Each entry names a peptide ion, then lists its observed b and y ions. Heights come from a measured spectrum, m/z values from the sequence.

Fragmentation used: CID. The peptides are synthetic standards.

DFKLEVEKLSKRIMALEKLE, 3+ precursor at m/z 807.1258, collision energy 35
[261.14,5] = y2
[389.24,7] = y3
[391.20,4] = b3
[504.28,12] = b4
[518.28,5] = y4
[551.82,2] = y9²⁺
[595.33,4] = b10²⁺
[615.87,4] = y10²⁺
[631.37,4] = y5
[633.32,11] = b5
[659.38,7] = y11²⁺
[702.40,7] = y6
[715.92,12] = y12²⁺
[732.39,7] = b6
[737.42,5] = b12²⁺
[779.97,23] = y13²⁺
[793.97,4] = b13²⁺
[833.44,4] = y7
[844.49,12] = y14²⁺
[859.49,12] = b14²⁺
[861.44,4] = b7
[894.03,29] = y15²⁺
[895.01,18] = b15²⁺
[946.53,4] = y8
[951.55,29] = b16²⁺
[958.55,64] = y16²⁺
[989.53,5] = b8
[1015.09,77] = y17²⁺
[1016.07,100] = b17²⁺
[1079.14,14] = y18²⁺
[1080.12,79] = b18²⁺
[1102.63,5] = y9
[1136.66,11] = b19²⁺
[1152.67,2] = y19²⁺
[1317.76,2] = y11

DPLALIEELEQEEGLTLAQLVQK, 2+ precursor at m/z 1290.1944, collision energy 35
[374.24,5] = y3
[397.21,2] = b4
[487.32,19] = y4
[510.29,6] = b5
[615.38,26] = y5
[623.38,7] = b6
[686.42,53] = y6
[728.90,2] = y13²⁺
[752.42,11] = b7
[793.43,2] = y14²⁺
[799.50,36] = y7
[881.46,22] = b8
[900.55,100] = y8
[914.49,2] = y16²⁺
[979.01,2] = y17²⁺
[994.55,35] = b9
[1013.64,19] = y9
[1035.55,2] = y18²⁺
[1070.66,79] = y10
[1123.59,39] = b10
[1127.61,3] = y20²⁺
[1184.15,4] = y21²⁺
[1199.70,43] = y11
[1232.68,2] = y22²⁺
[1251.65,19] = b11
[1328.74,35] = y12
[1380.69,43] = b12
[1456.80,22] = y13
[1509.73,42] = b13
[1566.75,18] = b14
[1585.84,20] = y14
[1679.84,62] = b15
[1698.93,9] = y15
[1780.89,19] = b16
[1827.97,5] = y16
[1893.97,10] = b17
[1957.01,5] = y17
[1965.01,21] = b18

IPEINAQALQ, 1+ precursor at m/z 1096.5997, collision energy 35
[340.19,4] = b3
[453.27,3] = b4
[530.29,1] = y5
[567.31,5] = b5
[638.35,14] = b6
[644.34,5] = y6
[757.42,5] = y7
[766.41,25] = b7
[837.45,58] = b8
[886.46,3] = y8
[950.53,100] = b9
[983.52,9] = y9

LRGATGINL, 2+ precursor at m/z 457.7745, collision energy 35
[132.10,2] = y1
[199.63,4] = b4²⁺
[246.14,47] = y2
[270.19,5] = b2
[327.21,17] = b3
[335.21,9] = b7²⁺
[359.23,3] = y3
[392.23,100] = b8²⁺
[398.25,14] = b4
[401.23,13] = y8²⁺
[416.25,6] = y4
[499.30,10] = b5
[517.30,8] = y5
[556.32,9] = b6
[588.34,8] = y6
[645.36,4] = y7
[669.40,94] = b7
[783.45,25] = b8
[801.46,2] = y8

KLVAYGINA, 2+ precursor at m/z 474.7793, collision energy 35
[204.10,52] = y2
[242.19,5] = b2
[317.18,3] = y3
[341.25,46] = b3
[373.23,10] = b7²⁺
[374.20,60] = y4
[412.29,40] = b4
[430.26,76] = b8²⁺
[537.27,28] = y5
[575.36,100] = b5
[608.30,39] = y6
[632.38,15] = b6
[707.37,7] = y7
[745.46,95] = b7
[859.50,15] = b8

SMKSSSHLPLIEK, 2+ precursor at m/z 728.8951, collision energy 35
[276.16,11] = y2
[304.64,2] = b6²⁺
[347.17,5] = b3
[356.73,3] = y6²⁺
[373.17,2] = b7²⁺
[389.24,15] = y3
[425.26,14] = y7²⁺
[429.71,1] = b8²⁺
[434.21,8] = b4
[468.78,44] = y8²⁺
[478.24,2] = b9²⁺
[502.32,8] = y4
[512.30,7] = y9²⁺
[521.24,4] = b5
[534.78,5] = b10²⁺
[555.81,17] = y10²⁺
[591.32,16] = b11²⁺
[599.38,100] = y5
[608.27,8] = b6
[619.86,56] = y11²⁺
[655.84,18] = b12²⁺
[685.38,18] = y12²⁺
[712.46,89] = y6
[745.33,13] = b7
[849.52,19] = y7
[858.41,68] = b8
[936.55,19] = y8
[955.47,4] = b9
[1023.58,25] = y9
[1068.55,28] = b10
[1110.62,52] = y10
[1181.63,47] = b11
[1238.71,5] = y11
[1310.68,16] = b12

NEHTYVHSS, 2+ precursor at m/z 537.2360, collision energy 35
[193.08,7] = y2
[244.09,8] = b2
[330.14,18] = y3
[347.16,1] = y6²⁺
[372.67,3] = b6²⁺
[381.15,14] = b3
[415.69,100] = y7²⁺
[429.21,11] = y4
[441.20,95] = b7²⁺
[480.21,16] = y8²⁺
[482.20,14] = b4
[484.71,97] = b8²⁺
[592.27,16] = y5
[645.26,7] = b5
[693.32,30] = y6
[744.33,38] = b6
[830.38,25] = y7
[881.39,16] = b7
[968.42,4] = b8